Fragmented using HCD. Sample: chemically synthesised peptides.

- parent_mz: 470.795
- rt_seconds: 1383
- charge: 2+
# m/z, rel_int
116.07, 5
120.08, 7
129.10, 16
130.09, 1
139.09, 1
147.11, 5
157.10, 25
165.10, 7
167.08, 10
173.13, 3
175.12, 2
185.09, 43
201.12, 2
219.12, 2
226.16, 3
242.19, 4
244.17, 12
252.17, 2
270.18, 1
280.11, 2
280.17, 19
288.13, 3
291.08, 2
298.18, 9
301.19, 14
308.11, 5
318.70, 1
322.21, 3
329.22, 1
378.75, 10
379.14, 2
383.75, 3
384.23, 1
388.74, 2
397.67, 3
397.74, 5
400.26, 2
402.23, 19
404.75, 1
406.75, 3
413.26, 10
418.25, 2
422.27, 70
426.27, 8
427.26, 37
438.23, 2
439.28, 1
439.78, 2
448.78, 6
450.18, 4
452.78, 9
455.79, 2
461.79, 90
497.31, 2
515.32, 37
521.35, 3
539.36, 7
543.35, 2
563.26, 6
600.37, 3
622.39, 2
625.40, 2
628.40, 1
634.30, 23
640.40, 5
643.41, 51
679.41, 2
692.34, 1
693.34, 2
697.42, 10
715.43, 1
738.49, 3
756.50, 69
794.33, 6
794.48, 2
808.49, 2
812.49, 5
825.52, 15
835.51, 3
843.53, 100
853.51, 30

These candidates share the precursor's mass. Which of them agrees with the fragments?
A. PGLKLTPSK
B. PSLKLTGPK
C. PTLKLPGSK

Option: B; peptide: PSLKLTGPK.

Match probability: 99%
Peak labels: y(1)-H2O (129.10), y(1)-NH3 (130.09), y(1) (147.11), a(2) (157.10), b(2)-H2O (167.08), internal-SL-CO (173.13), b(2) (185.09), internal-SL (201.12), y(2)-H2O (226.16), internal-LK (242.19), y(2) (244.17), b(5)^2 (270.18), b(3)-H2O (280.17), b(3) (298.18), y(3) (301.19), y(6)^2 (322.21), internal-SLK (329.22), y(7)^2 (378.75), b(8)-H2O^2 (388.74), b(8)^2 (397.74), internal-KLTG (400.26), y(4) (402.23), y(8)-H2O^2 (413.26), y(8)^2 (422.27), b(4) (426.27), p-H2O^2 (461.79), y(5)-H2O (497.31), y(5) (515.32), b(5)-H2O (521.35), b(5) (539.36), b(6)-H2O (622.39), y(6)-H2O (625.40), b(6) (640.40), y(6) (643.41), b(7)-H2O (679.41), b(7) (697.42), y(7)-H2O (738.49), y(7) (756.50), b(8) (794.48), y(8)-H2O (825.52), y(8) (843.53)